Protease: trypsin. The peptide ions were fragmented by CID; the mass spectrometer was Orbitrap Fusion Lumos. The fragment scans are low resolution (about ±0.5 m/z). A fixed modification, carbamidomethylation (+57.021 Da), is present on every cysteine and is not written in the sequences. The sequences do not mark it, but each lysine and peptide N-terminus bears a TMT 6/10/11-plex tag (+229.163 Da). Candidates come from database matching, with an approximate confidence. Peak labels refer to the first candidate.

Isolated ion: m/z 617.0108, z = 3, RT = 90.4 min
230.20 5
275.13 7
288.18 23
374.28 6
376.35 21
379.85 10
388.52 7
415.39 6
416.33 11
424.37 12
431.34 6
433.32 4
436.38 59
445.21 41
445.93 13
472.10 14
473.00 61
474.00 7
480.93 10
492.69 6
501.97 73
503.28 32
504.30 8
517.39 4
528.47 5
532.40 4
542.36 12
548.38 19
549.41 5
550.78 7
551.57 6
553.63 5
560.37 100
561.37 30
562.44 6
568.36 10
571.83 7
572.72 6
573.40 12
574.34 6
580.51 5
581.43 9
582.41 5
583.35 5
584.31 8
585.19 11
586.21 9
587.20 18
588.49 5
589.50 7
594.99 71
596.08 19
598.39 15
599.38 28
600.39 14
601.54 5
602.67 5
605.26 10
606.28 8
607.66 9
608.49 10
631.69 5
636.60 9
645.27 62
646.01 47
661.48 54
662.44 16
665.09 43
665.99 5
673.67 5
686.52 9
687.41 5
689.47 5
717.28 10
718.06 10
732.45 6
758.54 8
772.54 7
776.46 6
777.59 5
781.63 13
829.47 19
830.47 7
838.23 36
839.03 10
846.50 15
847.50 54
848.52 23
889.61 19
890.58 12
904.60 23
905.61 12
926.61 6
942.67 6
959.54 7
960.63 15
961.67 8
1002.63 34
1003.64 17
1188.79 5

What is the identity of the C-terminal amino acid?
Arginine, i.e. R.

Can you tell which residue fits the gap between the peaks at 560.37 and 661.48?
It works out to 101.11, which fits threonine (T) (residue mass 101.05).

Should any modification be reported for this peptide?
None to report.

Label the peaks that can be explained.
{"y2": 288.18, "y3": 416.33, "y4": 503.28, "y5": 560.37, "y6": 661.48, "y7": 847.50, "y7 2+": 424.37, "y8": 960.63, "y8 2+": 480.93, "b4": 689.47, "b5": 776.46, "b6": 889.61, "b7": 1002.63, "b7 2+": 501.97, "b8": 1188.79, "b8 2+": 594.99, "b11 2+": 717.28, "b12 2+": 781.63, "b13 2+": 838.23, "y5-H2O": 542.36, "b10-H2O 2+": 665.09, "b9-H2O 2+ or y11-NH3 2+": 636.60, "b9 2+ or y11 2+": 645.27, "y4 M+1": 504.30, "y6 M+1": 662.44, "y7 M+1": 848.52, "b6 M+1": 890.58, "y8 M+1": 961.67, "b7 M+1": 1003.64}

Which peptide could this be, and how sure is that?
SPFQSLLWTGSQLR
Estimated confidence: confident, 99%

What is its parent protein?
Methylthioribose-1-phosphate isomerase (mtnA, Q31LP7), residues 2 to 15.

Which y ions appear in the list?
y2, y3, y4, y5, y6, y7 and y8.